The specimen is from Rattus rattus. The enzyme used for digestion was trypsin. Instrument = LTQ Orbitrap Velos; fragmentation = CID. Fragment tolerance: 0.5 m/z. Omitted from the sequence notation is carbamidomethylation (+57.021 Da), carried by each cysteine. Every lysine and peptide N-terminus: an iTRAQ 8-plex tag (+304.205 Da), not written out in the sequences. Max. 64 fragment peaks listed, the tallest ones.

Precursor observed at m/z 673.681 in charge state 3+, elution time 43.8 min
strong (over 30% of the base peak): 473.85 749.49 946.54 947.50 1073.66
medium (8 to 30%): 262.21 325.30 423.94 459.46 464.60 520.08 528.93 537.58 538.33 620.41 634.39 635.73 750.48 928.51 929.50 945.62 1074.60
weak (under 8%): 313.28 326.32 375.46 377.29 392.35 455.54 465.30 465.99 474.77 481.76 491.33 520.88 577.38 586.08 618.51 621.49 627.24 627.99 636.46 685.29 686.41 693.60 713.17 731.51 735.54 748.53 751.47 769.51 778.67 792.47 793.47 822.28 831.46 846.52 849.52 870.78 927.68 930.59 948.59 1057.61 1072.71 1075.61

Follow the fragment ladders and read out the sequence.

From precursor m/z 673.681 and charge 3+, the neutral mass comes to 2018.021 Da.

The y series goes from the C-terminus, and its starting value is water plus a proton (19.018):
y2 262.21: +243.19 = maybe D + Q, or E + N, or G + W, or R + S; order not shown
y3 377.29: +115.08 = D
y5 577.38: +200.09 = maybe A + E, or L/I + S, or T + V; order not shown
y6 634.39: +57.01 = G
y7 735.54: +101.15 = T
y8 792.47: +56.93 = G
y9 849.52: +57.05 = G
y10 946.54: +97.02 = P
Intact peptide (MH+) less the final y ion: 1072.49 = unidentified residues

b series read N-terminus first; origin at a proton (1.007):
b1 392.35: +391.34 = S with the terminal +304.21
b2 491.33: +98.98 = V
b3 620.41: +129.08 = E
b4 749.49: +129.08 = E
b5 846.52: +97.03 = P
b6 945.62: +99.10 = V
b7 1073.66: +128.04 = Q

So far the sequence reads SVEEPVQPGGTG<200.09>D<243.19>, with masses in place of the unread parts.

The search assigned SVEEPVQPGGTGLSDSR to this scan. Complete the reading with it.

200.09 Da is LS, whose residues add up to 200.116.
243.19 Da is SR, whose residues add up to 243.133.
Total: 2018.022 Da calculated, 2018.021 Da from the precursor.

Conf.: 0.99
What each peak is: y2 (262.21), y3 (377.29), y5 (577.38), y6 (634.39), y7 (735.54), y8 (792.47), y9 (849.52), y10 (946.54), y10++ (473.85), y13++ (635.73), b1 (392.35), b2 (491.33), b3 (620.41), b4 (749.49), b5 (846.52), b5++ (423.94), b6 (945.62), b7 (1073.66), b11++ (693.60), b13++ (778.67), y10-H2O (928.51), y11-H2O++ (528.93), b4-H2O (731.51), b6-H2O (927.68), b7++ or y11++ (537.58), b3 isotope (621.49), b4 isotope (750.48), y8 isotope (793.47), y10-H2O isotope (929.50), y10 isotope (947.50)